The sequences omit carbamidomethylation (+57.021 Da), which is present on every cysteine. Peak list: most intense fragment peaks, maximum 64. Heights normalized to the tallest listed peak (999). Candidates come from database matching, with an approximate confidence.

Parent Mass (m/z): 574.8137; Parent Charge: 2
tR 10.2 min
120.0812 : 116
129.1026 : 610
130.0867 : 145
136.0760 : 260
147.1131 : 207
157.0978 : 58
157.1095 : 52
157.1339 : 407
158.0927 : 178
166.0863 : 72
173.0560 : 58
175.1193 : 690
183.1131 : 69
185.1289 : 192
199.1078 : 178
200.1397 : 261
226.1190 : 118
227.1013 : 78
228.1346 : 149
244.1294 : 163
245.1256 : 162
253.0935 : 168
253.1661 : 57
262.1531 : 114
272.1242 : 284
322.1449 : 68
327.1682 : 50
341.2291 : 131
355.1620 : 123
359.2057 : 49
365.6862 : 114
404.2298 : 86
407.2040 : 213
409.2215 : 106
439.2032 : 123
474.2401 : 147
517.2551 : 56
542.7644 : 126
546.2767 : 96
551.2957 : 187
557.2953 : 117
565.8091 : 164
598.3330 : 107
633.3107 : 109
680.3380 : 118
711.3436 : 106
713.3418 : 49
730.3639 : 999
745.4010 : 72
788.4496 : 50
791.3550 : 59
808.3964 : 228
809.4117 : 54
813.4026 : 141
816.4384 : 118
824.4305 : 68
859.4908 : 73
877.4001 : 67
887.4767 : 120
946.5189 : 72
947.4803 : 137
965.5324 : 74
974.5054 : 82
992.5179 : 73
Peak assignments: {"120.0812": "F immonium", "157.1095": "y1-H2O", "157.1339": "a2", "158.0927": "y1-NH3", "175.1193": "y1", "185.1289": "b2", "245.1256": "y2-NH3", "262.1531": "y2", "341.2291": "b3", "404.2298": "y4", "474.2401": "y8-NH3++", "551.2957": "y5", "565.8091": "parent-H2O++", "598.3330": "b5", "680.3380": "y6", "745.4010": "b6", "808.3964": "y7", "816.4384": "b7", "887.4767": "b8", "946.5189": "a9", "947.4803": "y8-NH3", "974.5054": "b9"}
Interpretation: ALRQEFAASR
Conf.: very strong
Runners-up: none close
PTMs: none; Molecular formula: C49H81N17O15; Precursor mass error: +2.6 ppm; Intensity explained: 38%; Backbone bonds with an ion: 8 of 9; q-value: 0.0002

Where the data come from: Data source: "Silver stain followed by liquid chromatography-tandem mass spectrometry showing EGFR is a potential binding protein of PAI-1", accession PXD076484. The analysed material came from Homo sapiens. Experimental condition: strain: Panc-1; material: pancreatic ductal adenocarcinoma cells; treatment: pull-down with bait Flag-PAI-1; extract: anti-Flag immunoprecipitate. Proteins were digested with trypsin. Peptides were fragmented with HCD and the spectra were recorded on Q Exactive Plus.